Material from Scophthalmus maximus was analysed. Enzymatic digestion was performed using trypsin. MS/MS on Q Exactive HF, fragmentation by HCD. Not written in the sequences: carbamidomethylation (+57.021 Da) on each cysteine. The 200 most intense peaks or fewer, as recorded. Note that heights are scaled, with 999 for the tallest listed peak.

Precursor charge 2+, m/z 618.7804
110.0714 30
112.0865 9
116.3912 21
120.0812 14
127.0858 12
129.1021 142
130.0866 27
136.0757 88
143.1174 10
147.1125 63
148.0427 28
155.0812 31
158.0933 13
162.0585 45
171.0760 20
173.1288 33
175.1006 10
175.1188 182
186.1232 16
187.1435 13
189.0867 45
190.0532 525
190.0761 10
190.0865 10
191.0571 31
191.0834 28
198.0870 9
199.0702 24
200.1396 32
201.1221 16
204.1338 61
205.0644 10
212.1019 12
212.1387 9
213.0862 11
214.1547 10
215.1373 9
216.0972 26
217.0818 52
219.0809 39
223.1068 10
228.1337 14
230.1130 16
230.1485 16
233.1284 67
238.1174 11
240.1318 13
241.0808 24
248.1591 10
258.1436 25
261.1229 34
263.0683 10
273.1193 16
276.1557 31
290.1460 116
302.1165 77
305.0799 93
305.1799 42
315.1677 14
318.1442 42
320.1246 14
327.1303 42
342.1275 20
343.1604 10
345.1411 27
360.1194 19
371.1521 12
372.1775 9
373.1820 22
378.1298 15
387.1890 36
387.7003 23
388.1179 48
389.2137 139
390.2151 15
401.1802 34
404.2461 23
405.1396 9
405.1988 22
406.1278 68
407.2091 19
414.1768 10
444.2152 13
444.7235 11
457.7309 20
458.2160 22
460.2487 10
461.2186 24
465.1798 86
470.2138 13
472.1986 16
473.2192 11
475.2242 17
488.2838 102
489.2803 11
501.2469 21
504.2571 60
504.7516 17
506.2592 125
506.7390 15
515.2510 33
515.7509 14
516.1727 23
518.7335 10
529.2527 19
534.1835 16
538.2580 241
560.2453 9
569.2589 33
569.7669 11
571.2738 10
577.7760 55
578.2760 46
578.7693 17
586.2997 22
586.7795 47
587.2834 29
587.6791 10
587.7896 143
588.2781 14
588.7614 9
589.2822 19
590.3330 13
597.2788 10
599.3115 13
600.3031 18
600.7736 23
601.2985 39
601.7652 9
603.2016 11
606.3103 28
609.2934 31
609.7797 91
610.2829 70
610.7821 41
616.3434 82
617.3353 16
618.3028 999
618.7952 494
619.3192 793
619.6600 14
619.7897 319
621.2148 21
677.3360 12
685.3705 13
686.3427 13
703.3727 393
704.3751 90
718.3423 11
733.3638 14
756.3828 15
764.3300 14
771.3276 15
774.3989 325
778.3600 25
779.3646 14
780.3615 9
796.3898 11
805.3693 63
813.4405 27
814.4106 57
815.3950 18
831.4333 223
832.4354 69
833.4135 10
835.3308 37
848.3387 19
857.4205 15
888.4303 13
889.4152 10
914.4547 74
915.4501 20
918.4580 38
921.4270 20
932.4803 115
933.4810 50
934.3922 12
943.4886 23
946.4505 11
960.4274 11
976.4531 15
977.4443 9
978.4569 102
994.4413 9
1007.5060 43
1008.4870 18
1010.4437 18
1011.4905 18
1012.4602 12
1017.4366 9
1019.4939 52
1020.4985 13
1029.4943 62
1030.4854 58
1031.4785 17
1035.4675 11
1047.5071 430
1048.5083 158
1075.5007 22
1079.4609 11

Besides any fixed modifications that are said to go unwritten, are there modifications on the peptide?
Yes, record acetylation on the N-terminus and oxidation on M1.

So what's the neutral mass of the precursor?
1235.546 Da [(m/z − 1.00728) × 2].

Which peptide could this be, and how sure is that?
(+42.01)-M(+15.99)DTQSQVVDR
Assignment confidence: secure, 99%

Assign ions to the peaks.
112.0865 immonium R-NH3; 158.0933 y1-NH3; 162.0585 a1; 175.1188 y1; 189.0867 int(DT-CO); 190.0532 b1; 191.0571 b1 13C; 198.0870 int(QS-H2O); 199.0702 int(DT-H2O); 200.1396 int(QV-CO); 212.1019 int(TQ-H2O); 216.0972 int(QS); 217.0818 int(DT); 228.1337 int(QV); 230.1130 int(TQ); 241.0808 b2-CH4SO; 273.1193 y2-NH3; 290.1460 y2; 305.0799 b2; 315.1677 int(SQV); 327.1303 int(DTQ-H2O); 342.1275 b3-CH4SO; 345.1411 int(DTQ); 378.1298 a3; 388.1179 b3-H2O; 389.2137 y3; 390.2151 y3 13C; 406.1278 b3; 488.2838 y4; 515.2510 y9-H2O++; 515.7509 y9-H2O++ 13C; 516.1727 b4-H2O; 534.1835 b4; 586.7795 precursor-CH4SO++; 587.2834 precursor-CH4SO++ 13C; 599.3115 y5-NH3; 603.2016 b5-H2O; 609.7797 precursor-H2O++; 610.2829 precursor-H2O++ 13C; 610.7821 precursor-H2O++ 13C2; 616.3434 y5; 621.2148 b5; 686.3427 y6-NH3; 703.3727 y6; 704.3751 y6 13C; 814.4106 y7-NH3; 831.4333 y7; 832.4354 y7 13C; 848.3387 b7; 932.4803 y8; 933.4810 y8 13C; 1029.4943 y9-H2O; 1047.5071 y9; 1048.5083 y9 13C